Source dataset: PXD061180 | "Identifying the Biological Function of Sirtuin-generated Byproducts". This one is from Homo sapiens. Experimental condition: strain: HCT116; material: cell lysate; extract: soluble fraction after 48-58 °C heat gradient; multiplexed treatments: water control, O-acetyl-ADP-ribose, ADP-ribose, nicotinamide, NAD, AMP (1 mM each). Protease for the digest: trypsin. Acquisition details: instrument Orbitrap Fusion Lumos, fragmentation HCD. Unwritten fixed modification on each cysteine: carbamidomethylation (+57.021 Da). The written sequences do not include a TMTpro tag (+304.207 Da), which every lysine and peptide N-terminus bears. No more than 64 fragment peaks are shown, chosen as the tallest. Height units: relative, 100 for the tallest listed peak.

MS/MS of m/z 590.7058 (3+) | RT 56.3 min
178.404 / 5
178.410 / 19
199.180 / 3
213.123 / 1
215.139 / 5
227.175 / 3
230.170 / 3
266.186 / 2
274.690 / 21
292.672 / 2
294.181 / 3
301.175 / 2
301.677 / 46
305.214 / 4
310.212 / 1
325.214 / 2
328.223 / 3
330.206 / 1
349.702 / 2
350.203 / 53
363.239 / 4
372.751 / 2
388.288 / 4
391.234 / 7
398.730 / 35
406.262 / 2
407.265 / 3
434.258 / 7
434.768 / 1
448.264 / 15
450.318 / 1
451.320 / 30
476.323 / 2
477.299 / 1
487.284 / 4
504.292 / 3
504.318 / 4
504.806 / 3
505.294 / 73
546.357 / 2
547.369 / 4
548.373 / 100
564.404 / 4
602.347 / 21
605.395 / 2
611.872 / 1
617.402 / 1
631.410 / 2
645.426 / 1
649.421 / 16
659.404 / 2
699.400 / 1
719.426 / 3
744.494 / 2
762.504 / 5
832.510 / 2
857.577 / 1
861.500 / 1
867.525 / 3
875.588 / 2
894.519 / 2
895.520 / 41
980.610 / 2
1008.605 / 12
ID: EAPPPVLLTPK
Conf.: 0.99
Modified residues: only the fixed ones
Elemental formula: C71[13C]14H142N14[15N]4O21
Calculated mass: 1769.0948 Da
Bond coverage: 9 of 10
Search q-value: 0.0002
Protein's organism: Homo sapiens
Precursor neutral mass: 1769.096 Da
Order not fixed by the main ion series: P5-V6
Peak labels:
178.404 / 5 (?)
178.410 / 19 (?)
199.180 / 3 (internal LL-CO)
213.123 / 1 (?)
215.139 / 5 (internal LT)
227.175 / 3 (internal LL)
230.170 / 3 (?)
266.186 / 2 (?)
274.690 / 21 (y2²⁺)
292.672 / 2 (?)
294.181 / 3 (internal PPV)
301.175 / 2 (?)
301.677 / 46 (?)
305.214 / 4 (whole tag)
310.212 / 1 (internal PVL)
325.214 / 2 (y3²⁺)
328.223 / 3 (internal LLT)
330.206 / 1 (?)
349.702 / 2 (?)
350.203 / 53 (?)
363.239 / 4 (?)
372.751 / 2 (y4-H2O²⁺)
388.288 / 4 (?)
391.234 / 7 (internal PPPV)
398.730 / 35 (?)
406.262 / 2 (a1)
407.265 / 3 (internal PPVL)
434.258 / 7 (b1)
434.768 / 1 (?)
448.264 / 15 (?)
450.318 / 1 (?)
451.320 / 30 (y1)
476.323 / 2 (?)
477.299 / 1 (a2)
487.284 / 4 (b2-H2O)
504.292 / 3 (?)
504.318 / 4 (internal PPPVL)
504.806 / 3 (?)
505.294 / 73 (b2)
546.357 / 2 (?)
547.369 / 4 (?)
548.373 / 100 (y2)
564.404 / 4 (?)
602.347 / 21 (b3)
605.395 / 2 (?)
611.872 / 1 (?)
617.402 / 1 (internal PPPVLL)
631.410 / 2 (y3-H2O)
645.426 / 1 (?)
649.421 / 16 (y3)
659.404 / 2 (?)
699.400 / 1 (b4)
719.426 / 3 (?)
744.494 / 2 (y4-H2O)
762.504 / 5 (y4)
832.510 / 2 (?)
857.577 / 1 (y5-H2O)
861.500 / 1 (?)
867.525 / 3 (a6)
875.588 / 2 (y5)
894.519 / 2 (?)
895.520 / 41 (b6)
980.610 / 2 (a7)
1008.605 / 12 (b7)